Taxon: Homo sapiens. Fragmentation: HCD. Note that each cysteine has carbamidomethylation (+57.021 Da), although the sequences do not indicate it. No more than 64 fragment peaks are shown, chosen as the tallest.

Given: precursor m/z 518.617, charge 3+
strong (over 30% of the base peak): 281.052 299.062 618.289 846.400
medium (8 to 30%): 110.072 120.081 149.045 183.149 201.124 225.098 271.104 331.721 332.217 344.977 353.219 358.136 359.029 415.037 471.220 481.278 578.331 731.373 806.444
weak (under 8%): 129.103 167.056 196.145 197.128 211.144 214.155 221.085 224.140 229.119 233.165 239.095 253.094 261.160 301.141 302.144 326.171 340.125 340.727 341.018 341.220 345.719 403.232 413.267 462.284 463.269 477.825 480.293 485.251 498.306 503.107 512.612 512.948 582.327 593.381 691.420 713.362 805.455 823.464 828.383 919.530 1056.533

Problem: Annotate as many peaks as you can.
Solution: 110.072 immonium H | 120.081 immonium F | 183.149 int. PI-CO | 201.124 int. LS | 211.144 int. PI | 214.155 a2 | 224.140 b2-H2O | 225.098 int. SH | 229.119 int. ID | 233.165 int. IF-CO | 253.094 y2-H2O | 261.160 int. IF | 271.104 y2 | 326.171 int. PID | 340.125 y3-H2O | 345.719 b6-H2O(2+) | 353.219 b3-NH3 | 358.136 y3 | 403.232 b7-H2O(2+) | 471.220 y4 | 480.293 b4-H2O | 481.278 b4-NH3 | 485.251 int. FLSH | 498.306 b4 | 512.612 p-H2O(3+) | 512.948 p-H2O(3+)+i | 578.331 b5-NH3 | 618.289 y5 | 691.420 b6-NH3 | 713.362 y6-H2O | 731.373 y6 | 805.455 b7-H2O | 806.444 b7-NH3 | 823.464 b7 | 828.383 y7-H2O | 846.400 y7 | 919.530 b8-NH3 | 1056.533 y9

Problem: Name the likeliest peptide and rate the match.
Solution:
1. QLKQPIDIFLSHD, probability 99%

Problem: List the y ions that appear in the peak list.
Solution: y2, y3, y4, y5, y6, y7 and y9.

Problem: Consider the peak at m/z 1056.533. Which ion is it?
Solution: At m/z 1056.533: y9, corresponding to the last 9 residues (PIDIFLSHD), charge 1+.